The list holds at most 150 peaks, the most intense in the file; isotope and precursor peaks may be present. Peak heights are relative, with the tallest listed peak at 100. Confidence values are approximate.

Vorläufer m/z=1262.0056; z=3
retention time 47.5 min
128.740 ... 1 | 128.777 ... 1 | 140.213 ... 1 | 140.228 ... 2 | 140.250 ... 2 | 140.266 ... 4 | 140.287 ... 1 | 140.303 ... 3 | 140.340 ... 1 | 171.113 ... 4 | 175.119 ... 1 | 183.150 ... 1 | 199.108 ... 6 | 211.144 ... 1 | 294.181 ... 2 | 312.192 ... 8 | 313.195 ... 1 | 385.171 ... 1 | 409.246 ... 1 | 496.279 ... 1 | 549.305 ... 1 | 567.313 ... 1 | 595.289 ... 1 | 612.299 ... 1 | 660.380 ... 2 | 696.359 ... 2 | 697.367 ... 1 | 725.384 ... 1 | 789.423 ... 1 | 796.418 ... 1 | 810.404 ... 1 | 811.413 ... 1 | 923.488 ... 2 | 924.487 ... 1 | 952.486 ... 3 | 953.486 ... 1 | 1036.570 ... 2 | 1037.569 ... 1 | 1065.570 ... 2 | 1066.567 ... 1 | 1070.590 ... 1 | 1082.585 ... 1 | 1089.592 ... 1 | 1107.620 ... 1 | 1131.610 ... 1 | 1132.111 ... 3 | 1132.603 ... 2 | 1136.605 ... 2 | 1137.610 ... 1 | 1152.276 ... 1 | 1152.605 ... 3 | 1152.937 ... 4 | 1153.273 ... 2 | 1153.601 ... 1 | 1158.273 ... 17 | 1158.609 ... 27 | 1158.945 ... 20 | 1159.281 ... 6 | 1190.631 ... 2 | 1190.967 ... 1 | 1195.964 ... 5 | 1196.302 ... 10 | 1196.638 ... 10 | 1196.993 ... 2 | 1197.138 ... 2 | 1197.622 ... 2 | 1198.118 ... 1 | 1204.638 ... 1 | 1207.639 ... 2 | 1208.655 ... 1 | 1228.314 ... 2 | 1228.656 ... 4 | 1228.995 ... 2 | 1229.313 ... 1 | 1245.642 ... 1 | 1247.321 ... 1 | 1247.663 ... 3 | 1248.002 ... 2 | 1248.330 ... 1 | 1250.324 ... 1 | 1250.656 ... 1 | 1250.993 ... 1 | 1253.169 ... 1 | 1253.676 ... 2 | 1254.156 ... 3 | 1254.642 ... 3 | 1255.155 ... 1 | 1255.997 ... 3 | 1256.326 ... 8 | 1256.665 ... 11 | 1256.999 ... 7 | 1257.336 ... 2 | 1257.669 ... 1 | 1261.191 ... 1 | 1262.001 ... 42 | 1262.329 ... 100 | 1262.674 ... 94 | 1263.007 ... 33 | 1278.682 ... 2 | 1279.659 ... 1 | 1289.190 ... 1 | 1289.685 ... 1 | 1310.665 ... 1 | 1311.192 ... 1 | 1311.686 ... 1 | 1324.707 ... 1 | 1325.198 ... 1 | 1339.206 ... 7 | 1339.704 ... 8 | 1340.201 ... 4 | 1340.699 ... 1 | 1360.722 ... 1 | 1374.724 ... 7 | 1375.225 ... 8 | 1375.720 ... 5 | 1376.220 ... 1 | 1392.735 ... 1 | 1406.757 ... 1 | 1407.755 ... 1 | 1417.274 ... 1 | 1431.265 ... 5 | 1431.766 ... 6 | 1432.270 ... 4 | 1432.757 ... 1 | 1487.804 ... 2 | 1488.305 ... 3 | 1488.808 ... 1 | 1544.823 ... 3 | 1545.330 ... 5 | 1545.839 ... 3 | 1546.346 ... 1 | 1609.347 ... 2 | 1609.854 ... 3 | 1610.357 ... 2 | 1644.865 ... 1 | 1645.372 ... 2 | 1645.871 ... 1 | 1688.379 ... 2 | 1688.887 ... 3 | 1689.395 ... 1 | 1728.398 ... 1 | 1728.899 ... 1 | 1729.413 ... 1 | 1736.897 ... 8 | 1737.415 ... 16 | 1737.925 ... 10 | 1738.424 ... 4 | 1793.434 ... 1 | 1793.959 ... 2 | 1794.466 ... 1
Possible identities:
* TPLPSAENLLAGLDESRITLANTQAAALYETANKAR, probability 0.99
Molecular formula: C163H271N47O56 | Theoretical neutral mass: 3782.9803 Da | Cleavages seen: 23 of 35 | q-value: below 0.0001 | Protein: Valine--tRNA ligase (valS, B2UMS7) | Taxon: Akkermansia muciniphila | Observed mass: 3782.995 Da | Stretches of unproven order: G12-L13, S16-T23, T31-A35
Fragment ions: a2 171.113, y1 175.119, PL-CO internal 183.150, b2 199.108, PL internal 211.144, b3-H2O 294.181, b3 312.192, b3 isotope 313.195, PSAE internal 385.171, b4 409.246, b5 496.279, b6-H2O 549.305, b6 567.313, PSAENL internal 612.299, y6 660.380, b7 696.359, b7 isotope 697.367, y7 789.423, b8 810.404, b8 isotope 811.413, b9 923.488, b9 isotope 924.487, y8 952.486, y8 isotope 953.486, b10 1036.570, b10 isotope 1037.569, y9 1065.570, y9 isotope 1066.567, b11 1107.620, y21^2 1132.111, y21^2 isotope 1132.603, y10 1136.605, y10 isotope 1137.610, y33^3 1158.273, y33^3 isotope 1158.609, y33^3 2nd isotope 1158.945, y33^3 3rd isotope 1159.281, y11-NH3 1190.631, y34^3 1195.964, y34^3 isotope 1196.302, y34^3 2nd isotope 1196.638, y11 1207.639, y35^3 1228.314, y35^3 isotope 1228.656, y35^3 2nd isotope 1228.995, y23-NH3^2 1245.642, y23^2 1254.156, prec-H2O^3 1255.997, prec-NH3^3 1256.326, prec-NH3^3 isotope 1256.665, prec-NH3^3 2nd isotope 1256.999, prec-NH3^3 3rd isotope 1257.336, prec^3 1262.001, prec^3 isotope 1262.329, prec^3 2nd isotope 1262.674, prec^3 3rd isotope 1263.007, y12 1278.682, b25^2 1289.190, b25^2 isotope 1289.685, b26^2 1324.707, b26^2 isotope 1325.198, y25^2 1339.206, y25^2 isotope 1339.704, y25^2 2nd isotope 1340.201, y25^2 3rd isotope 1340.699, y26^2 1374.724, y26^2 isotope 1375.225, y26^2 2nd isotope 1375.720, y26^2 3rd isotope 1376.220, b14 1392.735, y13 1406.757, y13 isotope 1407.755, y27^2 1431.265, y27^2 isotope 1431.766, y27^2 2nd isotope 1432.270, y28^2 1487.804, y28^2 isotope 1488.305, y28^2 2nd isotope 1488.808, y29^2 1544.823, y29^2 isotope 1545.330, y29^2 2nd isotope 1545.839, y29^2 3rd isotope 1546.346, y30^2 1609.347, y30^2 isotope 1609.854, y30^2 2nd isotope 1610.357, y31^2 1644.865, y31^2 isotope 1645.372, y31^2 2nd isotope 1645.871, y32^2 1688.379, y32^2 isotope 1688.887, y32^2 2nd isotope 1689.395, y33-NH3^2 1728.398, y33-NH3^2 isotope 1728.899, y33-NH3^2 2nd isotope 1729.413, y33^2 1736.897, y34^2 1793.434

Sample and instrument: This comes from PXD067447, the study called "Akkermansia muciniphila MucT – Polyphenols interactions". This sample is of Akkermansia muciniphila ATCC BAA-835 origin. Conditions of this sample: strain: MucT (ATCC BAA-835); material: cells; medium: basal medium; treatment: vehicle control; time: 12 h. Enzyme used for proteolysis: trypsin. Instrument: Orbitrap Exploris 480, HCD.